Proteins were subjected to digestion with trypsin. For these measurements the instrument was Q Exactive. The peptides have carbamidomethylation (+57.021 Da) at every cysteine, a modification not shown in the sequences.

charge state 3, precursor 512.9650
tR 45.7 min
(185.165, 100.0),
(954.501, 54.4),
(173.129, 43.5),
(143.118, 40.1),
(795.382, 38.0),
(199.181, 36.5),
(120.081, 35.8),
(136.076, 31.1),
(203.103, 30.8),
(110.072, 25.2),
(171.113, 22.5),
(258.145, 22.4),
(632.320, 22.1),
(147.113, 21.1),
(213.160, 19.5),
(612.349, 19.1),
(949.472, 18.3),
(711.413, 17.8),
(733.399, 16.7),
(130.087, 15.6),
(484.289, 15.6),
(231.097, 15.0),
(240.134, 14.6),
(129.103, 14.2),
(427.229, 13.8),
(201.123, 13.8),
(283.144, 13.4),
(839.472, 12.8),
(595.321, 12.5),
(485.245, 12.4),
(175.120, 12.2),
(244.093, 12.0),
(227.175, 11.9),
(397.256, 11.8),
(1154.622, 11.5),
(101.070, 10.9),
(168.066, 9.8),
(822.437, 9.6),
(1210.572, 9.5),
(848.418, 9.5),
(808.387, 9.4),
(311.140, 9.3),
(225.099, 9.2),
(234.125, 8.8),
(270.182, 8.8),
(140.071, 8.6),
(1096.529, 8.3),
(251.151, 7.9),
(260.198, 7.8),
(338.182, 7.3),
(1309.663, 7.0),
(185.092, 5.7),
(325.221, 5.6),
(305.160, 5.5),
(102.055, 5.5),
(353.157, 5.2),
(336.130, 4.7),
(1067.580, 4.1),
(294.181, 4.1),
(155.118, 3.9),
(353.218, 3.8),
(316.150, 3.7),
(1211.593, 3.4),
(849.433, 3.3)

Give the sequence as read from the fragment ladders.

Since the precursor at m/z 512.9650 has charge 3+, its neutral mass is 1535.873 Da.

y-ion series, C-terminus onward, starting at 19.018 (water plus a proton):
y1 147.113: +128.095 = K
y2 260.198: +113.085 = L/I
y3 397.256: +137.058 = H
y4 484.289: +87.033 = S
y5 612.349: +128.060 = Q
y6 711.413: +99.064 = V
y7 839.472: +128.059 = Q
y8 954.501: +115.029 = D
y9 1067.580: +113.079 = L/I
y10 1154.622: +87.042 = S
The last y ion falls 382.26 short of MH+, which corresponds to an unread stretch

b series, N-terminal end first, starting from the mass of a proton (1.007):
b2 213.160: +212.153 = a gap consistent with L/I + V
b3 270.182: +57.022 = G

Between the cleavages of b 270.182 and y 1154.622, by the precursor mass: 113.08 = L/I

Sequence with mass gaps: {212.153}GLSLDQVQSHLK. L is written for L/I.

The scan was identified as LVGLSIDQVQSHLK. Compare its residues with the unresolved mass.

LV weighs 212.152, for the gap of 212.153.
Calculated mass 1535.867 Da; observed 1535.873 Da.

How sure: confident
Peaks accounted for:
147.113	y1 +K
260.198	y2 +L
397.256	y3 +H
484.289	y4 +S
612.349	y5 +Q
711.413	y6 +V
839.472	y7 +Q
954.501	y8 +D
1067.580	y9 +I
1154.622	y10 +S
213.160	b2 +LV
270.182	b3 +G
129.103	y1-H2O
130.087	y1-NH3
595.321	y5-NH3
185.165	a2
240.134	internal-GLS-H2O
258.145	internal-GLS
316.150	internal-SID
338.182	internal-SHL
353.157	internal-QSH
101.070	imm(Q)
110.072	imm(H)